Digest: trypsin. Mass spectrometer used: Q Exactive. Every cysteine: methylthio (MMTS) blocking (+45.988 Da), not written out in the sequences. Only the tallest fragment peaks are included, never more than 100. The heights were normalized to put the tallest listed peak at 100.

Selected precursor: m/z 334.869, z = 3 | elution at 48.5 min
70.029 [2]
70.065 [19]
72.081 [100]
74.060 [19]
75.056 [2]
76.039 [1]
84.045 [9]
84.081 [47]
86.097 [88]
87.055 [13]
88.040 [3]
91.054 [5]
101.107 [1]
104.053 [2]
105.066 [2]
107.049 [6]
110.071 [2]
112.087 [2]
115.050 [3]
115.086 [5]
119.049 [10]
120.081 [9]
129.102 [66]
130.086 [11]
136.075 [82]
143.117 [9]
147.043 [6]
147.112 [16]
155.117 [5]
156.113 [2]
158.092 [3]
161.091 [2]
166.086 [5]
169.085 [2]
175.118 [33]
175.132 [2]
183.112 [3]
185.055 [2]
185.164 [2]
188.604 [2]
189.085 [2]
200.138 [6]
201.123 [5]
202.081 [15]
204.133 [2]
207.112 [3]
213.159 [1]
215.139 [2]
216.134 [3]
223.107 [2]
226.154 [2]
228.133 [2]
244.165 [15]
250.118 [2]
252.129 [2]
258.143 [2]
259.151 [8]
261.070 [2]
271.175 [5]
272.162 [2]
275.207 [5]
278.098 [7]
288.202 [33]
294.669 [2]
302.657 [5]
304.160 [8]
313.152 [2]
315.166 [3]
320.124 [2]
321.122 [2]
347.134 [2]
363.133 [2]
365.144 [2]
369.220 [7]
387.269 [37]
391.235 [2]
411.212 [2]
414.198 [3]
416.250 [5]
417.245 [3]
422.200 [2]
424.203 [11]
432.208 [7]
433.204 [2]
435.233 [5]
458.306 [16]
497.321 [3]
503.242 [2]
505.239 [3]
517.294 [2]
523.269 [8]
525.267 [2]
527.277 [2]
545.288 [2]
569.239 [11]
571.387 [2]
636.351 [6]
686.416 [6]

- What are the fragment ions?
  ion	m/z
Imm-V	72.081
a1+	74.060
Imm-K-NH3	84.081
Imm-L/I	86.097
Imm-D	88.040
Imm-K	101.107
Imm-R-NH3	112.087
y1-NH3+	158.092
a2+	161.091
y1+	175.118
b2+	189.085
y2-NH3+	271.175
y2+	288.202
y3+	387.269
b4-H2O+	414.198
b4+	432.208
y4+	458.306
a5+	517.294
b5-H2O+	527.277
b5+	545.288
y5+	571.387
y6+	686.416

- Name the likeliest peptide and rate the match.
  TSKDIAVLR
Chance of being right: 99%
Likely interfering peptide: YSNLVCKK, 3+, precursor 334.17. Ions: y1+ 147.112, y2+ 275.207, b3+ 365.144, y3+ 424.203, y4+ 523.269, y5+ 636.351